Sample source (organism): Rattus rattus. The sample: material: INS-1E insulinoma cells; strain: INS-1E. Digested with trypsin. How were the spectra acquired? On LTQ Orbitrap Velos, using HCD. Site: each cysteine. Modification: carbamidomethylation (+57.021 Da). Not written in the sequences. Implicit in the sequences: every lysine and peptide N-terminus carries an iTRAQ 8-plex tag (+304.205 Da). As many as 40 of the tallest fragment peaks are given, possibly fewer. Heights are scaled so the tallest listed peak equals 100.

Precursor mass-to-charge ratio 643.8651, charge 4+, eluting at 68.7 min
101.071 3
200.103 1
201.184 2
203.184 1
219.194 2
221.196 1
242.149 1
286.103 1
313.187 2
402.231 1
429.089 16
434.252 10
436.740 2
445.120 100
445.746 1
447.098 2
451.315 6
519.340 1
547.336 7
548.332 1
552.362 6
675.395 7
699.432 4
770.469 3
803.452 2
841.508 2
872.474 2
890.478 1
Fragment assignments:
y1 +K	451.315
y2 +T	552.362
y3 +F	699.432
y4 +A	770.469
y5 +A	841.508
b1 +E	434.252
b2 +L	547.336
b3 +Q	675.395
b4 +Q	803.452
b5 +S	890.478
b5-H2O	872.474
a2	519.340
internal LAQ	313.187
imm. Q	101.071
b2 13C	548.332
First choice: ELQQSLDSTLAQLAAFTK
Confidence: 0.99
Modifications: only the fixed ones | Formula: C100[13C]14H190N28[15N]2O36 | Calculated monoisotopic mass: 2571.4369 Da | Bond coverage: 10 of 17 | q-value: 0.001 | Protein: Golgin B1 (Golgb1, G3V6A8) | Protein positions: 2152-2169 | Observed mass: 2571.431 Da